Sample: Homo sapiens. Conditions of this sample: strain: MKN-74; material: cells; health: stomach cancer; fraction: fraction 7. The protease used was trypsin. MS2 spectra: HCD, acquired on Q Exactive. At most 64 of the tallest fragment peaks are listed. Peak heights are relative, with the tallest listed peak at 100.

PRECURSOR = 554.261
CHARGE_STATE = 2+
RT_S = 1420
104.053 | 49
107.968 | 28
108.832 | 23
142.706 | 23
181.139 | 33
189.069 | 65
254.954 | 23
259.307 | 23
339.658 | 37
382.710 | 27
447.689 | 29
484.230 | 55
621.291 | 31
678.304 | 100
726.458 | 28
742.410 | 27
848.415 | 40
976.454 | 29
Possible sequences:
1. MGAGLGHGMDR[Label:13C(6)] 99%
Mods: a heavy SILAC label on R11
Calculated monoisotopic mass: 1106.5057 Da
Explained intensity: 61%
Bonds covered: 6 of 10
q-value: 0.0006
Protein: Heterogeneous nuclear ribonucleoprotein M (HNRNPM, P52272)
Species: Homo sapiens
Interpreted peaks: 104.053 -> imm. M | 181.139 -> y(1)+ | 189.069 -> b(2)+ | 339.658 -> y(6)++ | 484.230 -> y(4)+ | 621.291 -> y(5)+ | 678.304 -> y(6)+ | 848.415 -> y(8)+